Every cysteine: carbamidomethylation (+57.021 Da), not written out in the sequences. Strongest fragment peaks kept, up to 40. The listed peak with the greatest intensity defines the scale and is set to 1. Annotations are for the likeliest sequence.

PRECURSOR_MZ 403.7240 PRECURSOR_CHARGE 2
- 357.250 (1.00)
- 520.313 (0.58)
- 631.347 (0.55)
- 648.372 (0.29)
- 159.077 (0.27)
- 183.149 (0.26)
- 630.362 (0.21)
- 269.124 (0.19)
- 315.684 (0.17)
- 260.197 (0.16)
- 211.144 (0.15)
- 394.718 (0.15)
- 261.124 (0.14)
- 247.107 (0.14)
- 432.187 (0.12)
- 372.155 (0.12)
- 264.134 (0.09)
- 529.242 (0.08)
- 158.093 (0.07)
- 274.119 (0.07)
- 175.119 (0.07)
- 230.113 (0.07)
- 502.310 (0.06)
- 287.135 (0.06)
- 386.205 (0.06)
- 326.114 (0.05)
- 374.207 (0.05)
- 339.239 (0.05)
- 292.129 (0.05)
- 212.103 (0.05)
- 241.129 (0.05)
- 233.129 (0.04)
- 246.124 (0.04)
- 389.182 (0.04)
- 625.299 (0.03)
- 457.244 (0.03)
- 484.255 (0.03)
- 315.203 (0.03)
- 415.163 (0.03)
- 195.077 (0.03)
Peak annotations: 159.077 [b2]; 183.149 [int PI-28]; 211.144 [int PI]; 212.103 [int TQ-18]; 230.113 [int TQ]; 233.129 [int YP-28]; 260.197 [y2]; 261.124 [int YP]; 264.134 [int QY-28]; 269.124 [b3-18]; 287.135 [b3]; 292.129 [int QY]; 339.239 [y3-18]; 357.250 [y3]; 374.207 [int YPI]; 389.182 [int QYP]; 394.718 [precursor-18^2]; 432.187 [b4-18]; 520.313 [y4]; 529.242 [b5-18]; 631.347 [y5-17]; 648.372 [y5]
Peptide matches:
1) GTQYPIK (very strong)
Elemental formula: C37H59N9O11; Monoisotopic mass: 805.4334 Da; Share of listed intensity explained: 77%; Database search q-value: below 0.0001; Protein match: Small ribosomal subunit protein uS8 (rpsH, O67566); Position in protein: 89-95; Precursor neutral mass: 805.433 Da; Order not fixed by the main ion series: G1-T2, I6-K7

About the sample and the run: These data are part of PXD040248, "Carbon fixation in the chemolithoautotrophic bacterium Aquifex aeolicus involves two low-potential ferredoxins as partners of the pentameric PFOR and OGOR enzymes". Source organism: Aquifex aeolicus. The sample: strain: VF5; material: cells; medium: SME mineral medium with thiosulfate under H2/CO2; time: late exponential phase; extract: total protein extract (5% SDS), S-Trap digestion. The digestion used trypsin. The mass spectrometer used was Q Exactive, with HCD as the fragmentation method.